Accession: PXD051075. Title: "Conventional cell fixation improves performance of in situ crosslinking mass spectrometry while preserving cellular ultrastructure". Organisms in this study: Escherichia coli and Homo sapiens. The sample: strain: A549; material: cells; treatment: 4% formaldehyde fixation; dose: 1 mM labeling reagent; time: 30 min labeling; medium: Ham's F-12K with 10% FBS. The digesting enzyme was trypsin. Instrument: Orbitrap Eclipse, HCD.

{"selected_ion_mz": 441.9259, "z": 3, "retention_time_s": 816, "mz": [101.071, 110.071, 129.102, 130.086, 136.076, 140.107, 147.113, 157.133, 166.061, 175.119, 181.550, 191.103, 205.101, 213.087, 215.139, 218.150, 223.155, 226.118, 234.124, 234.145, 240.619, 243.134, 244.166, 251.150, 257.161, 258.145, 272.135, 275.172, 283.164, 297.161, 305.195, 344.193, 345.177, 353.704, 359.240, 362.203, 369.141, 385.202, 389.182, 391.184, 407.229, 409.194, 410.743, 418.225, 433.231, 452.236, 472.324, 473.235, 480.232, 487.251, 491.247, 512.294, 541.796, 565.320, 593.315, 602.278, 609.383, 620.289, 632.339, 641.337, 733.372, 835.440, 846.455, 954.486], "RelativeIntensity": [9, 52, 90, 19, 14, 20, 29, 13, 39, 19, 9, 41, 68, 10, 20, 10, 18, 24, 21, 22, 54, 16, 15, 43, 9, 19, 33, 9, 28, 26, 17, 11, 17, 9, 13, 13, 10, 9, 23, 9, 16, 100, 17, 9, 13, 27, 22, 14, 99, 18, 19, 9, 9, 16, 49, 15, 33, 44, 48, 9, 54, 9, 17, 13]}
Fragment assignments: 147.11 = y1, 275.17 = y2, 487.25 = y4, 954.49 = y8, 541.80 = y9++, 129.10 = y1-H2O, 130.09 = y1-NH3, 257.16 = y2-H2O, 258.15 = y2-NH3, 101.07 = immonium Q
Top hit: IKKPEGK(+56.03)PDQK
Match probability: 0.40
Alternatives: something else, 0.60
Observed mass: 1322.756 Da